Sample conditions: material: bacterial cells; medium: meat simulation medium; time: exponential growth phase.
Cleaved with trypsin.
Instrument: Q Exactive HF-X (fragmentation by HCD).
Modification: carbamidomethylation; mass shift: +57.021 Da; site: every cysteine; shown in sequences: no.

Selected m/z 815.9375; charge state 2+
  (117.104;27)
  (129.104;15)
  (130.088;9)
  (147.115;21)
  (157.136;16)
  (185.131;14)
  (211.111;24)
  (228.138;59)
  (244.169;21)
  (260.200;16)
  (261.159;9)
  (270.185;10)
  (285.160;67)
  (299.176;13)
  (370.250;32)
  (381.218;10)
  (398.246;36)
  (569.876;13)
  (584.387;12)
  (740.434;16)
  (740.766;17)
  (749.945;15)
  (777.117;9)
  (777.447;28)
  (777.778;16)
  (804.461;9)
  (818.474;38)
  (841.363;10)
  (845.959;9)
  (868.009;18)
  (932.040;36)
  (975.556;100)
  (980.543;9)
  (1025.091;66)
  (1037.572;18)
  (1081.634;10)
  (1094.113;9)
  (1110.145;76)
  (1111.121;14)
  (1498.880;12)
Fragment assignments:
| m/z | ion |
|---|---|
| 147.115 | y1 +K |
| 261.159 | y2 +N |
| 584.387 | y5 +PIL |
| 185.131 | b2 +AI |
| 130.088 | y1-NH3 |
| 157.136 | a2 |
Best hit: AIADGEFQTNPILNK
Match probability: 0.90
Lower-ranked matches: n/a
PTMs: none
Elemental formula: C72H115N19O24
Calculated mass: 1629.8362 Da
Matched intensity: 8%
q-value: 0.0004